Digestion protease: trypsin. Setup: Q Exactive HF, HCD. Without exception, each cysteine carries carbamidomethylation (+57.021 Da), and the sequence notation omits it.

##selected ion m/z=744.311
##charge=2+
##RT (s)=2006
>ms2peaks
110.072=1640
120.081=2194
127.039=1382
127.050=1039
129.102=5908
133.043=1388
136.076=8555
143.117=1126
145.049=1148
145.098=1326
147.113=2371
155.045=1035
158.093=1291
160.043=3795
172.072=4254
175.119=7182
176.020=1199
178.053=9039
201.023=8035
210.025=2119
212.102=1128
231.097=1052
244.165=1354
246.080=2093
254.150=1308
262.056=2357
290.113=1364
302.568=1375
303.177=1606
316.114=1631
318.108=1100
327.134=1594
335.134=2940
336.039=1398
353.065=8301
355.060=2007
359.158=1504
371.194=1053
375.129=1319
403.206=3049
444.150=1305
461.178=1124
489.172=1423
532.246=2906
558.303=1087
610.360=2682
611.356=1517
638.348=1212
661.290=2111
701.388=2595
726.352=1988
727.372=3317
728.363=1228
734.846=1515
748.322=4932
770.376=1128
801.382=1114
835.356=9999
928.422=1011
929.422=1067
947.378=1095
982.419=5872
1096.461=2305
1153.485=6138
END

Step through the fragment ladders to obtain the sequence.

For precursor m/z 744.311 and charge 2+: neutral mass 1486.607 Da.

Reading the y ions from the C-terminus, with water plus a proton (19.018) as the start:
y1 175.119: +156.101 = R
y? 403.206: +228.087 = perhaps M + P, or N + N (order unknown)
y? 532.246: +129.040 = E
y? 661.290: +129.044 = E
y? 748.322: +87.032 = S
y? 835.356: +87.034 = S
y? 982.419: +147.063 = F
y? 1096.461: +114.042 = N
y? 1153.485: +57.024 = G
Intact peptide (MH+) less the final y ion: 334.13 = residues left unassigned

For the b series, read from the N-terminus and start from a proton (1.007):
b2 172.072: +171.065 = perhaps G + N (order unknown)
b3 335.134: +163.062 = Y

What the steps support is [171.065]YGNFSSEE[228.087]R; they leave the rest open.

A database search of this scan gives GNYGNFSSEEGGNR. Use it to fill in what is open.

Gap 171.065 -> GN (171.064)
Gap 228.087 -> GGN (228.086)
The peptide's calculated mass is 1486.607 Da.

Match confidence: very high
Annotated peaks:
mz,ion
120.081,Imm-F
136.076,Imm-Y
155.045,b2-NH3
158.093,y1-NH3
172.072,b2
175.119,y1
316.114,int(EEG)
318.108,b3-NH3
335.134,b3
375.129,b4-NH3
403.206,y4
489.172,b5-NH3
532.246,y5
661.290,y6
748.322,y7
835.356,y8
982.419,y9
1096.461,y10
1153.485,y11